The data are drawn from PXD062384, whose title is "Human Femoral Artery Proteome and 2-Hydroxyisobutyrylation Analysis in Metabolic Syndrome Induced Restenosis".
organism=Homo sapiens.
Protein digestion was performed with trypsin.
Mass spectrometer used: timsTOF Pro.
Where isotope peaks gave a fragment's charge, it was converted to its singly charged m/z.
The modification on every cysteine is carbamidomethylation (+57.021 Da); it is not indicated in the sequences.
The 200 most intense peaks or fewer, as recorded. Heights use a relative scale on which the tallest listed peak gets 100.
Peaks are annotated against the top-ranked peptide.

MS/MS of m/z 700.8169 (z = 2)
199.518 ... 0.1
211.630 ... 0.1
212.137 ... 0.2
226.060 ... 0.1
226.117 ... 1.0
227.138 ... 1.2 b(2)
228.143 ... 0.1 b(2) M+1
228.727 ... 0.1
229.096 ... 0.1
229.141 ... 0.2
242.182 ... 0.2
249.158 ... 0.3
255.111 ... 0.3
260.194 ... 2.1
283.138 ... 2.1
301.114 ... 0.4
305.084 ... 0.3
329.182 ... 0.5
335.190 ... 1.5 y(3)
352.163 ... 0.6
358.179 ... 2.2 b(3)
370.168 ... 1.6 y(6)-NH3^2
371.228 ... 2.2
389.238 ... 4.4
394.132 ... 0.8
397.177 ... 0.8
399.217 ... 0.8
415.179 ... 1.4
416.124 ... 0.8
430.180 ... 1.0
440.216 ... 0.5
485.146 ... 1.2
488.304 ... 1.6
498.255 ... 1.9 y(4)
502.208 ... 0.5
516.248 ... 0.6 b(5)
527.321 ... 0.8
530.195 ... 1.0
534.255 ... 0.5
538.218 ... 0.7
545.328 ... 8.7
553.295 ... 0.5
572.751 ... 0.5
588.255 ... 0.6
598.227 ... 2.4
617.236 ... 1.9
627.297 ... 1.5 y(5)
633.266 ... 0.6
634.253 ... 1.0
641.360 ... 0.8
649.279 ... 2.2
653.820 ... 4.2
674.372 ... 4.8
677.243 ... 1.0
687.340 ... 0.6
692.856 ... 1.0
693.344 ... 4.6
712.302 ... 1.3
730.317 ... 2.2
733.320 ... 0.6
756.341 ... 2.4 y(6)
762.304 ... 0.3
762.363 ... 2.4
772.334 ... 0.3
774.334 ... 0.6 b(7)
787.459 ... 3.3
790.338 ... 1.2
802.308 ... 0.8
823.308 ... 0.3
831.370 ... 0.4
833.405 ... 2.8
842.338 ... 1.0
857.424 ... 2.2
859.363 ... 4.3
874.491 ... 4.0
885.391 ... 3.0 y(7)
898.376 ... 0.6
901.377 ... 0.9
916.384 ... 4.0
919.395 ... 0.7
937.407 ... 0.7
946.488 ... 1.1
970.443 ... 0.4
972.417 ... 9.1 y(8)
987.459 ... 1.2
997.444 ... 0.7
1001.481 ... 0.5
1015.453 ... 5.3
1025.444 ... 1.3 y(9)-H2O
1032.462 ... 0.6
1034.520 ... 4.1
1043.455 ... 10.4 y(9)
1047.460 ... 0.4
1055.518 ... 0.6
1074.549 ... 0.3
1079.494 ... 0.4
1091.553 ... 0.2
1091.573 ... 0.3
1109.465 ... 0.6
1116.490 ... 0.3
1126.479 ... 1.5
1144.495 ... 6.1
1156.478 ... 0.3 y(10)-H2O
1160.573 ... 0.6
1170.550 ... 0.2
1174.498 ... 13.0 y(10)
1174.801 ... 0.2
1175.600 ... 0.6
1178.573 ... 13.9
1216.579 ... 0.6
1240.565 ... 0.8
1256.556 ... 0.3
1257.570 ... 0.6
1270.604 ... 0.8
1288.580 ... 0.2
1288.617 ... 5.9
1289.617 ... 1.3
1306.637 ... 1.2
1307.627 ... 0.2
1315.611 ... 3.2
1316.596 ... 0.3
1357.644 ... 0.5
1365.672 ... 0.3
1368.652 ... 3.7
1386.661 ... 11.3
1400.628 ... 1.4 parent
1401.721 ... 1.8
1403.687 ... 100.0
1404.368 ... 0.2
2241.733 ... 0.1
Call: (+26)-SLMASEEEYSTK, 0.80